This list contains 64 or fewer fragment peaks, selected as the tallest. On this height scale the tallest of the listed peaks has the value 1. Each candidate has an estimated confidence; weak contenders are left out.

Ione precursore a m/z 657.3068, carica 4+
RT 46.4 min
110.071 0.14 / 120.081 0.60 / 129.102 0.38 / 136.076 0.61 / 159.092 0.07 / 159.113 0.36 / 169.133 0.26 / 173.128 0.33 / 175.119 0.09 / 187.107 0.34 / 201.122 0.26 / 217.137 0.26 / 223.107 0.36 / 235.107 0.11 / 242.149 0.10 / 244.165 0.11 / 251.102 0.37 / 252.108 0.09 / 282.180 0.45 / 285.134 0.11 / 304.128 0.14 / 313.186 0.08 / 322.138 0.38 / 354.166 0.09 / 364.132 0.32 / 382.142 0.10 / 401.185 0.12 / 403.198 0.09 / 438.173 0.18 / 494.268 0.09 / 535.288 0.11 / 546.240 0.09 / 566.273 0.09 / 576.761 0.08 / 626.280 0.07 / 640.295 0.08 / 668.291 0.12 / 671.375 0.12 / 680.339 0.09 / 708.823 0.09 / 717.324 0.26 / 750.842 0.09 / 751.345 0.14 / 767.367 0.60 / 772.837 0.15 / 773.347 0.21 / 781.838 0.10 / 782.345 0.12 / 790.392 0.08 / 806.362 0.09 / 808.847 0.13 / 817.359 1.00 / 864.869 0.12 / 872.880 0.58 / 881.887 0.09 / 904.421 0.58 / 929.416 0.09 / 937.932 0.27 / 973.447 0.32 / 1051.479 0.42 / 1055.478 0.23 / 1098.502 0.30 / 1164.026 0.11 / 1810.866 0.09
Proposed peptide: VSIMSYALQAEMNHFHSNRIYD
Estimated confidence: 0.99
Elemental formula: C115H172N32O35S2
Theoretical neutral mass: 2625.2104 Da
Protein's organism: Homo sapiens
Observed mass: 2625.198 Da
Order taken from the database: V1-S2, S5-Y6, L8-Q9, M12-H14, N18-D22
Annotation:
110.07,imm. H
120.08,imm. F
136.08,imm. Y
159.11,a2
173.13,internal SI-CO
187.11,b2
201.12,internal SI
223.11,internal SY-CO
235.11,internal YA
242.15,internal LQ
251.10,internal SY
252.11,internal NH
282.18,b3-H2O
285.13,internal HF
304.13,internal SYA-H2O
313.19,internal ALQ
322.14,internal SYA
364.13,internal MSY-H2O
382.14,internal MSY
680.34,y5
708.82,y11-NH3++
717.32,y11++
767.37,y6
772.84,y12-H2O++
781.84,y12++
782.35,y12++ 13C
808.85,y13-NH3++
817.36,y13++
872.88,y14-NH3++
904.42,y7
929.42,y15-NH3++
937.93,y15++
973.45,y16++
1051.48,y8
1098.50,y18++
1164.03,y19++

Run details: Sample organism: Homo sapiens. Fragmentation: HCD.